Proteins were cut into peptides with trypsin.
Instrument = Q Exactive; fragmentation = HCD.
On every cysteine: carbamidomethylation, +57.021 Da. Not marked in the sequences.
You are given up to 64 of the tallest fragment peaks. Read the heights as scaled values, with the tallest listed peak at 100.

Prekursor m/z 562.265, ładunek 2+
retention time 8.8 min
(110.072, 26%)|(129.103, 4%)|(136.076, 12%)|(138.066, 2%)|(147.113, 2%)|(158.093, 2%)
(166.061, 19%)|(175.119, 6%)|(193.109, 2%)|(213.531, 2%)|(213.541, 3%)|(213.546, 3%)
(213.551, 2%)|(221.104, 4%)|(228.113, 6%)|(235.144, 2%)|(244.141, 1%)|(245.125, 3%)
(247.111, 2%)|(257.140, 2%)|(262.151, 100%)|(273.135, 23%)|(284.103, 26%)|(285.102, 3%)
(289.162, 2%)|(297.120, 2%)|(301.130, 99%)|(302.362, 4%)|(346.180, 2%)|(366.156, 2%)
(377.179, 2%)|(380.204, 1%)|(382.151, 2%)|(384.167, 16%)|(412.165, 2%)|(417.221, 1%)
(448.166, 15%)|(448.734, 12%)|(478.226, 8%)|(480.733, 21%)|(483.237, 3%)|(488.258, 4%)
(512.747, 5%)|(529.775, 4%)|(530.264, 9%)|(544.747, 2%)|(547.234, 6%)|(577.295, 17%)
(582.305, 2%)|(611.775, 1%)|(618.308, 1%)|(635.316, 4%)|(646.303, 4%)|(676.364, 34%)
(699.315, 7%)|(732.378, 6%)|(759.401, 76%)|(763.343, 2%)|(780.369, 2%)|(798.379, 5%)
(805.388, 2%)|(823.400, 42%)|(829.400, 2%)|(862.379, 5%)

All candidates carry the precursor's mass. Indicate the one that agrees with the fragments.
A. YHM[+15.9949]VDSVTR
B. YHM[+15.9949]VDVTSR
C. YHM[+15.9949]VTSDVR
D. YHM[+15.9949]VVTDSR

Selected: D, YHM[+15.9949]VVTDSR. b and y ions matched in the spectrum: 8 for A, 10 for B, 8 for C and 13 for D.

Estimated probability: 99%
Fragment ions: 175.12 -> y1 | 262.15 -> y2 | 377.18 -> y3 | 478.23 -> y4 | 577.30 -> y5 | 676.36 -> y6 | 823.40 -> y7 | 480.73 -> y8^2+ | 301.13 -> b2 | 448.17 -> b3 | 547.23 -> b4 | 646.30 -> b5 | 862.38 -> b7 | 158.09 -> y1-17 | 244.14 -> y2-18 | 245.13 -> y2-17 | 759.40 -> y7-64 | 805.39 -> y7-18 | 448.73 -> y8-64^2+ | 384.17 -> b3-64 | 483.24 -> b4-64 | 582.31 -> b5-64 | 798.38 -> b7-64 | 273.14 -> a2 | 618.31 -> a5 | 530.26 -> precursor-64^2+ | 247.11 -> internal M[+15.9949]V | 285.10 -> internal HM[+15.9949] | 346.18 -> internal M[+15.9949]VV | 110.07 -> imm H | 136.08 -> imm Y